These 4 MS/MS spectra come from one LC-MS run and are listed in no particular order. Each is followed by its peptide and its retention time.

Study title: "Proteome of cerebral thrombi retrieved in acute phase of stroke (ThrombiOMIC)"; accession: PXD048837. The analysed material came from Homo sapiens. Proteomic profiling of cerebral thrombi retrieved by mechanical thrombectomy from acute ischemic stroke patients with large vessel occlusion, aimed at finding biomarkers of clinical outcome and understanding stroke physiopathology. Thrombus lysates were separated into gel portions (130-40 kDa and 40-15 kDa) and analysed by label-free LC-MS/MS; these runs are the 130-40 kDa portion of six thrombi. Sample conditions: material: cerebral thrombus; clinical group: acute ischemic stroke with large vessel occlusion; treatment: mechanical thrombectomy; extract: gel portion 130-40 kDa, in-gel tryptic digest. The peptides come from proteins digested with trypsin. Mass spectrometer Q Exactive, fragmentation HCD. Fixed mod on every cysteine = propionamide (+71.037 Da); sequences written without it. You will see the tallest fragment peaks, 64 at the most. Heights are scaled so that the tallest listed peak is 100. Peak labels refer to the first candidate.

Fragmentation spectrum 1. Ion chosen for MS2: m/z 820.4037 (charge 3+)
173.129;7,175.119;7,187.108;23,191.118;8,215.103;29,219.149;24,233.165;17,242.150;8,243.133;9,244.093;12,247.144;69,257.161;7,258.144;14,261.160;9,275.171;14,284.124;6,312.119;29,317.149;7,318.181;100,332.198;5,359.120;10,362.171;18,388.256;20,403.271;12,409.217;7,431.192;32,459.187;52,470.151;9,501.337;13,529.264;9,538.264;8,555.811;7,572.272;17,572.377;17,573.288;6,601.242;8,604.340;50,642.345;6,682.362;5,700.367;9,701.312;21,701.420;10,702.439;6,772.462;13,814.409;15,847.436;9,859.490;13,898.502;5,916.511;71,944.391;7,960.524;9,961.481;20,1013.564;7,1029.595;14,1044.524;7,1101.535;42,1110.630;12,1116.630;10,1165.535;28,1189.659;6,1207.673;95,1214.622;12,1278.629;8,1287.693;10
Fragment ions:
275.17	y2 +QK
388.26	y3 +L
501.34	y4 +L
572.38	y5 +A
701.42	y6 +E
772.46	y7 +A
859.49	y8 +S
916.51	y9 +G
1029.60	y10 +L
1116.63	y11 +S
1287.69	y13 +GN
312.12	b3 +[-17.0265]-QEA
459.19	b4 +F
572.27	b5 +L
701.31	b6 +E
257.16	y2-H2O
258.14	y2-NH3
898.50	y9-H2O
284.12	a3
431.19	a4
332.20	int(AFL)
359.12	int(NED)
Proposed peptide: [-17.0265]-QEAFLENEDLGNSLGSAEALLQK 0.99
Elution time: 39.8 minutes

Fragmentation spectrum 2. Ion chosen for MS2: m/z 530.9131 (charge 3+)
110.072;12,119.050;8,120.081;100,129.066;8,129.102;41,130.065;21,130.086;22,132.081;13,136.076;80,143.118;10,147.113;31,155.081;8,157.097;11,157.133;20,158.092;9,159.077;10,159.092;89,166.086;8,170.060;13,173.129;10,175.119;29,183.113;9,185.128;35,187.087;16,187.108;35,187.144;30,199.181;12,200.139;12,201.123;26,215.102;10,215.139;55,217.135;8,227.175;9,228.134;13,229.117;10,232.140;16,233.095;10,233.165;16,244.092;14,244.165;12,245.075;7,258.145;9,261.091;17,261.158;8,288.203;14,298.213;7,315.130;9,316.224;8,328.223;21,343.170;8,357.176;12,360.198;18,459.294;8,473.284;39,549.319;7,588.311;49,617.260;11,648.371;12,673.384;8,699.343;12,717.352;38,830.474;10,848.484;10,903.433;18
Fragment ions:
175.12	y1 +R
232.14	y2 +G
360.20	y3 +Q
473.28	y4 +L
588.31	y5 +D
717.35	y6 +E
903.43	y7 +W
261.09	b2 +ME
617.26	b5 +LNE
158.09	y1-NH3
343.17	y3-NH3
699.34	y6-H2O
233.10	a2
315.13	int(NEA)
357.18	int(ELN)
159.09	imm. W
Proposed peptide: MELNEAWEDLQGR 0.99
Elution time: 24.5 minutes

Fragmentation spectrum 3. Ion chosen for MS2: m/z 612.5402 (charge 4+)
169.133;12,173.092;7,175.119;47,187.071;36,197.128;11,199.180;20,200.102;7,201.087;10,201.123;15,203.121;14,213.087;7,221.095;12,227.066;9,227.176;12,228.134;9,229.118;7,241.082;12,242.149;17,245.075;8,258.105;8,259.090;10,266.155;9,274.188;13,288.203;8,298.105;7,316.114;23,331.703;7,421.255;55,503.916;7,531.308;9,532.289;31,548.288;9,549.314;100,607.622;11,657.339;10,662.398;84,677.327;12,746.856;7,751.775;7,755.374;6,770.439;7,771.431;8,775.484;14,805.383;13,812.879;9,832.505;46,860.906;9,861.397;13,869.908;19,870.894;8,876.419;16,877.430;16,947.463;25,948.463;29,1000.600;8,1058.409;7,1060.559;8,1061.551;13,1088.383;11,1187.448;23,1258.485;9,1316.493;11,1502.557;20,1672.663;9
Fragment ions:
175.12	y1 +R
274.19	y2 +V
421.26	y3 +F
549.31	y4 +Q
662.40	y5 +L
331.70	y5++
775.48	y6 +L
832.51	y7 +G
187.07	b2 +GE
316.11	b3 +E
1088.38	b9
1187.45	b10 +V
1258.49	b11 +A
1502.56	b13 +ED
751.78	b13++
1672.66	b15 +LG
531.31	y4-H2O
532.29	y4-NH3
298.11	b3-H2O
173.09	int(AE-CO)
199.18	int(LL-CO)
201.09	int(AE)
201.12	int(DL-CO)
227.07	int(ED-H2O)
227.18	int(LL)
229.12	int(DL)
242.15	int(LQ)
245.08	int(ED)
Proposed peptide: GEEEEFDHDVAEDLGLLQFVR 0.99
Elution time: 36.6 minutes

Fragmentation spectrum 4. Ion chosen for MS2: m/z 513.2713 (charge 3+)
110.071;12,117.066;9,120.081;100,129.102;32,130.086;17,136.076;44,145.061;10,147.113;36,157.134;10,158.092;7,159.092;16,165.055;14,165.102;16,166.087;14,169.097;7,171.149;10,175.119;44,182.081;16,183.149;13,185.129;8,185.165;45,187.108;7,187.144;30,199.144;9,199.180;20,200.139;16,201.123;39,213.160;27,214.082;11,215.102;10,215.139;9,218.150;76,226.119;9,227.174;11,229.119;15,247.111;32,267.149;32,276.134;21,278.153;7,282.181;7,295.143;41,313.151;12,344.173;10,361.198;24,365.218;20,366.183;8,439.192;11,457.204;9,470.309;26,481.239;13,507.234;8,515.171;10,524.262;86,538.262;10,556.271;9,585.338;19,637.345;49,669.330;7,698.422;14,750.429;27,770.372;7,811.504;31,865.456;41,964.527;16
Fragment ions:
175.12	y1 +R
361.20	y2 +W
524.26	y3 +Y
637.35	y4 +L
750.43	y5 +L
865.46	y6 +D
964.53	y7 +V
145.06	b2 +GS
158.09	y1-NH3
344.17	y2-NH3
507.23	y3-NH3
214.08	b3-H2O
457.20	b6-H2O
556.27	b7-H2O
770.37	b9-H2O
117.07	a2
136.08	imm. Y
159.09	imm. W
Proposed peptide: GSSGSVVVDLLYWR 0.99
Elution time: 32.8 minutes